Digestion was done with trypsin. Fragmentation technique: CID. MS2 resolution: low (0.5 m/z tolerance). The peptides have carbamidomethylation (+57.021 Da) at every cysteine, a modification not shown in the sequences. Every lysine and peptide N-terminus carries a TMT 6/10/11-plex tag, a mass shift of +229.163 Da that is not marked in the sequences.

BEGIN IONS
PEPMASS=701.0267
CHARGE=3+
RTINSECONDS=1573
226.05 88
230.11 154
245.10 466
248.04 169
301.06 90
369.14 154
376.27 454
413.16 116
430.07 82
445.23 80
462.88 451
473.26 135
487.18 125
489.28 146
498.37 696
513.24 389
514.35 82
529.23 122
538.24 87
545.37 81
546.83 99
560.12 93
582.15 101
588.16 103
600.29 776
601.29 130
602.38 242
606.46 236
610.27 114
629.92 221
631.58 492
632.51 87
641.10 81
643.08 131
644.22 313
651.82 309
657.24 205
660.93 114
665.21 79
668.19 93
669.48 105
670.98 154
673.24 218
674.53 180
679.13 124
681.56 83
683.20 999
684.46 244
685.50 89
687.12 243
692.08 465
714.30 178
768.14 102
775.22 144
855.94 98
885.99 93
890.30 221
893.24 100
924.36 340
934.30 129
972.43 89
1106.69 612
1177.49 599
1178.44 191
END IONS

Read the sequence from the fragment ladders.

Given a precursor m/z of 701.0267 and a charge of 3+, the neutral mass equals 2100.058 Da.

Starting from water plus a proton (19.018), the y series reads from the C-terminus:
y1 376.27: +357.25 = K(+229.16)
y2 513.24: +136.97 = H
y3 600.29: +87.05 = S
y 924.36: +324.07 = an unresolved gap
Going from the last y ion to the whole peptide (MH+): 1176.71 = an unresolved gap

b-ion series, N-terminus onward, starting at 1.007 (a proton):
b1 301.06: +300.05 = A with the terminal +229.16
b2 430.07: +129.01 = E
b3 529.23: +99.16 = V
b4 644.22: +114.99 = D
b5 775.22: +131.00 = M
b6 890.30: +115.08 = D
b 1177.49: +287.19 = a gap (could be M + R, or T + W, in either order)

These steps get as far as AEVDMD[287.19][324.07]SHK, leaving the gaps open.

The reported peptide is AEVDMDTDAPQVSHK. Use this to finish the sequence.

Gap 287.19 -> TDA (287.112)
Gap 324.07 -> PQV (324.180)
Whole peptide: calculated 2100.056 Da, measured 2100.058.

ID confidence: near certain, 99%
Explained peaks: 376.27 (y1), 513.24 (y2), 600.29 (y3), 924.36 (y6), 462.88 (y6^2), 498.37 (y7^2), 606.46 (y9^2), 301.06 (b1), 430.07 (b2), 529.23 (b3), 644.22 (b4), 775.22 (b5), 890.30 (b6), 1177.49 (b9), 546.83 (y8-H2O^2), 514.35 (y2 iso1), 601.29 (y3 iso1), 1178.44 (b9 iso1)